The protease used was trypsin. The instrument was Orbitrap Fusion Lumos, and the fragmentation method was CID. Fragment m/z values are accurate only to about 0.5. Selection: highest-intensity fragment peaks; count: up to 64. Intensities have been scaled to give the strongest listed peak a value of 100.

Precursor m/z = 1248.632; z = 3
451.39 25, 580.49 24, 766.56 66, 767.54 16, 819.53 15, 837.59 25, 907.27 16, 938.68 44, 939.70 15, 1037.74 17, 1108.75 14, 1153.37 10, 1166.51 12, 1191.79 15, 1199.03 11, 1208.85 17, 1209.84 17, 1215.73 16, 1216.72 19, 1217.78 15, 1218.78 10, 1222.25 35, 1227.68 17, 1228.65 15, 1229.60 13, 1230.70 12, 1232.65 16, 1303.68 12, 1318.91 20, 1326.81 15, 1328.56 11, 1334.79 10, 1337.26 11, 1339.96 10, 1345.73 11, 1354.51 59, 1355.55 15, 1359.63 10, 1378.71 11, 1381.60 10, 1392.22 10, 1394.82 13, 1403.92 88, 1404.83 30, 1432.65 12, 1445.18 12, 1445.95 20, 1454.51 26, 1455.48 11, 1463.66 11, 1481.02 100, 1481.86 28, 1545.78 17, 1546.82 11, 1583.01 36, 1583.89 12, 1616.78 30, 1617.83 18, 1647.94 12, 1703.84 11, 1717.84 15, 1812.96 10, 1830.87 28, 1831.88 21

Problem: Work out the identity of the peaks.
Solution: 451.39 y1; 580.49 y2; 766.56 y3; 767.54 y3 13C; 819.53 b5; 837.59 y4; 907.27 b14-H2O++; 938.68 y5; 939.70 y5 13C; 1037.74 y6; 1108.75 y7; 1153.37 b18++; 1303.68 b9; 1318.91 b21++; 1326.81 y9; 1354.51 b22++; 1394.82 b23-H2O++; 1403.92 b23++; 1432.65 b10; 1454.51 b24++ or y23-H2O++; 1463.66 y23++; 1481.02 b25-H2O++; 1545.78 b11; 1546.82 b11 13C; 1583.01 b26++; 1616.78 b12; 1617.83 b12 13C; 1717.84 b13

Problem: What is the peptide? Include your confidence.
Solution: [TMTpro]-AVTNEPEEEELATLSEEEIAM[Oxidation]AVTAWEK[TMTpro] [99%]

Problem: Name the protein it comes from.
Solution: Methionine--tRNA ligase, cytoplasmic (MARS1, P56192), residues 215 to 242.